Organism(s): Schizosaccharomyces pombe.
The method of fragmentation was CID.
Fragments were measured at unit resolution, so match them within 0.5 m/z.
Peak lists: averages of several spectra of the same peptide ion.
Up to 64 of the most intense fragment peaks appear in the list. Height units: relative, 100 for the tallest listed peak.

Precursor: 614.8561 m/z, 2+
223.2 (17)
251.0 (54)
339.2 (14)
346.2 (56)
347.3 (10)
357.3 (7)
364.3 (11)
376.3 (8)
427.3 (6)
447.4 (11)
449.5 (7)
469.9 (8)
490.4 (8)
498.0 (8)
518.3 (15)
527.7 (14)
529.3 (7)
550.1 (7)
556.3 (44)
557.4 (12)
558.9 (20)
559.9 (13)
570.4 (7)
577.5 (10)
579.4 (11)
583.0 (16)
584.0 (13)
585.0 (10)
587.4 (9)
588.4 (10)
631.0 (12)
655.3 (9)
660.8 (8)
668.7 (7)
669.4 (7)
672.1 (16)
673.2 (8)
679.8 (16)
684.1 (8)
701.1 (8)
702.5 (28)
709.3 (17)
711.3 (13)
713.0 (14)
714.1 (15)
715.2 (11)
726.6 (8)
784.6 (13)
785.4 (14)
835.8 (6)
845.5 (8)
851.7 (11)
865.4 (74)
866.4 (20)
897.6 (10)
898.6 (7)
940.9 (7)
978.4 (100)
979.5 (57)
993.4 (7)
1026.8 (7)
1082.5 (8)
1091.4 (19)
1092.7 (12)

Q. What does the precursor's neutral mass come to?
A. Multiplying (m/z − 1.00728) by 2 gives a neutral mass of 1227.698 Da.

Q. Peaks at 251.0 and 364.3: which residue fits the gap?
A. Between the peaks lies a gap of 113.3, matching leucine or isoleucine (L/I), for which the residue mass is 113.1.

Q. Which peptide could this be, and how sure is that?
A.
1. HLLYAIAASAAK (confidence 0.99)

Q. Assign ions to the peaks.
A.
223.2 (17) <a2>
251.0 (54) <b2>
339.2 (14) <n/a>
346.2 (56) <b3-H2O>
347.3 (10) <n/a>
357.3 (7) <n/a>
364.3 (11) <b3>
376.3 (8) <y4>
427.3 (6) <b8++>
447.4 (11) <y5>
449.5 (7) <n/a>
469.9 (8) <n/a>
490.4 (8) <n/a>
498.0 (8) <n/a>
518.3 (15) <y6>
527.7 (14) <n/a>
529.3 (7) <n/a>
550.1 (7) <n/a>
556.3 (44) <n/a>
557.4 (12) <n/a>
558.9 (20) <n/a>
559.9 (13) <n/a>
570.4 (7) <a5>
577.5 (10) <n/a>
579.4 (11) <n/a>
583.0 (16) <n/a>
584.0 (13) <n/a>
585.0 (10) <n/a>
587.4 (9) <n/a>
588.4 (10) <n/a>
631.0 (12) <n/a>
655.3 (9) <n/a>
660.8 (8) <n/a>
668.7 (7) <n/a>
669.4 (7) <n/a>
672.1 (16) <n/a>
673.2 (8) <n/a>
679.8 (16) <n/a>
684.1 (8) <n/a>
701.1 (8) <n/a>
702.5 (28) <y8>
709.3 (17) <n/a>
711.3 (13) <b6>
713.0 (14) <n/a>
714.1 (15) <n/a>
715.2 (11) <n/a>
726.6 (8) <n/a>
784.6 (13) <n/a>
785.4 (14) <n/a>
835.8 (6) <n/a>
845.5 (8) <n/a>
851.7 (11) <n/a>
865.4 (74) <y9>
866.4 (20) <y9 iso1>
897.6 (10) <n/a>
898.6 (7) <n/a>
940.9 (7) <n/a>
978.4 (100) <y10>
979.5 (57) <y10 iso1>
993.4 (7) <b10-H2O>
1026.8 (7) <n/a>
1082.5 (8) <b11>
1091.4 (19) <y11>
1092.7 (12) <n/a>

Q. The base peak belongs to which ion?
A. At m/z 978.4 the ion is y10, which denotes the last 10 residues (LYAIAASAAK), charge 1+.

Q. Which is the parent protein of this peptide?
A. tRNA (guanine(26)-N(2))-dimethyltransferase (trm1, Q9P804), residues 263 to 274.

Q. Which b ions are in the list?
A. b2, b3, b6, b8 and b11.